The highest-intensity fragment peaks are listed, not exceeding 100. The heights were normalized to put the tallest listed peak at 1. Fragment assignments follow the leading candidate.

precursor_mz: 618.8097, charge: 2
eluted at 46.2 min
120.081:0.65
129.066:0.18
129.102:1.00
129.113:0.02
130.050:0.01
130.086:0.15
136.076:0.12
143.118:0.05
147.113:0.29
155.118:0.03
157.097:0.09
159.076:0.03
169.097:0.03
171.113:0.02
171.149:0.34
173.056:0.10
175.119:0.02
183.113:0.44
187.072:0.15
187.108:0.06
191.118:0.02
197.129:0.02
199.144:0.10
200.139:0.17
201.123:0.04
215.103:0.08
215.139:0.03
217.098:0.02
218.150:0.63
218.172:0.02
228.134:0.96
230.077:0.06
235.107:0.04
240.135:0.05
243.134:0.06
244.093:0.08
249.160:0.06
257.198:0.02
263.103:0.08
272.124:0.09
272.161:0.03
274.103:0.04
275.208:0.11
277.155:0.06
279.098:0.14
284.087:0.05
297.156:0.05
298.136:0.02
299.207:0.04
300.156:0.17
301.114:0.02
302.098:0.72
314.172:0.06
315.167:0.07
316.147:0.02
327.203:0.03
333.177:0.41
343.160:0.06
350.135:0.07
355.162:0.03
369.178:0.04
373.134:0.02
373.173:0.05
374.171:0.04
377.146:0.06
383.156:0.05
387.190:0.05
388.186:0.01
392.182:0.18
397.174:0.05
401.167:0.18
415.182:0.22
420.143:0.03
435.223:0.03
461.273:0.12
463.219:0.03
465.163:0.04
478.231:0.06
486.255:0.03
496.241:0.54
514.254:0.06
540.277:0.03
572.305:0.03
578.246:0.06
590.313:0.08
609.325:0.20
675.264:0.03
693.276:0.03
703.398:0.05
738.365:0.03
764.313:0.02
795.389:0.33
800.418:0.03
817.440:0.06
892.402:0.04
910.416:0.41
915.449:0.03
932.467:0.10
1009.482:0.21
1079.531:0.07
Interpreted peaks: {"y1-H2O": 129.102, "b3": 228.134, "int(DGE)": 302.098, "y2": 218.150, "y4": 496.241, "y3": 333.177, "y8": 910.416, "y7": 795.389, "y1": 147.113, "int(DGEI)": 415.182, "y9": 1009.482, "y5": 609.325, "int(IYD)": 392.182, "b2": 129.066, "int(VDGE)": 401.167, "a3": 200.139, "int(GEI)": 300.156, "y1-NH3": 130.086, "Y immonium": 136.076, "int(VDG)": 272.124, "y3-H2O": 315.167, "int(YDA)": 350.135, "y4-H2O": 478.231, "int(VVD)": 314.172, "int(DGE-H2O)": 284.087, "a4": 299.207, "y8-H2O": 892.402, "y2-NH3": 201.123, "b4": 327.203, "y6": 738.365, "int(GEIY)": 463.219, "y3-NH3": 316.147}
Suggested sequence: GAVVDGEIYDAK (confidence 99%)
PTMs: none
Formula: C54H85N13O20
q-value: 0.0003
Protein: Large ribosomal subunit protein uL10 (rplJ, Q73JJ5)
Taxon: Treponema denticola
Measured neutral mass: 1235.605 Da

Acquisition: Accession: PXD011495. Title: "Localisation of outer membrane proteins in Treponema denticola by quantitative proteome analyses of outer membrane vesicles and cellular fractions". Source organism: Treponema denticola ATCC 35405. Experimental condition: strain: ATCC 35405. Peptides were produced with trypsin as the protease. Setup: Q Exactive, HCD.